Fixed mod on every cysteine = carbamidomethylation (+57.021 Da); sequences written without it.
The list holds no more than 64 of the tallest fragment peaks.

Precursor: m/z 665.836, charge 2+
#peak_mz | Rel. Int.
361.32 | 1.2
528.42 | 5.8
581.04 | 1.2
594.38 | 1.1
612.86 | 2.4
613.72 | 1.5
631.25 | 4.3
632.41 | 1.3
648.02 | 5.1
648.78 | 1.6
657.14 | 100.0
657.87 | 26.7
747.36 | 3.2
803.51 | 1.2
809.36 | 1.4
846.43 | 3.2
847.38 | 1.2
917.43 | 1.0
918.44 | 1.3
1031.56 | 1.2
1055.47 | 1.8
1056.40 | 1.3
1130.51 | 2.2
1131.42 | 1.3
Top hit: QFHDTAELLEK (90%)
Modified residues: none
Monoisotopic mass: 1329.6565 Da
Matched intensity: 61%
Cleavages seen: 1 of 10
Stretches of unproven order: Q1-A6, E7-K11
Annotation:
  631.25 y5
  657.14 precursor-H2O++
  632.41 y5 M+1

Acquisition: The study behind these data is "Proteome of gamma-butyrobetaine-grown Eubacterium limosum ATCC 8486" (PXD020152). Source organism: Eubacterium limosum. Conditions of this sample: strain: ATCC 8486; genome: CP019962.1; material: cells; treatment: gamma-butyrobetaine as growth substrate; dose: 50 mM; medium: defined anaerobic low salt medium. The digesting enzyme was trypsin. These spectra were measured on Orbitrap Fusion. Fragments were measured at unit resolution, so match them within 0.5 m/z.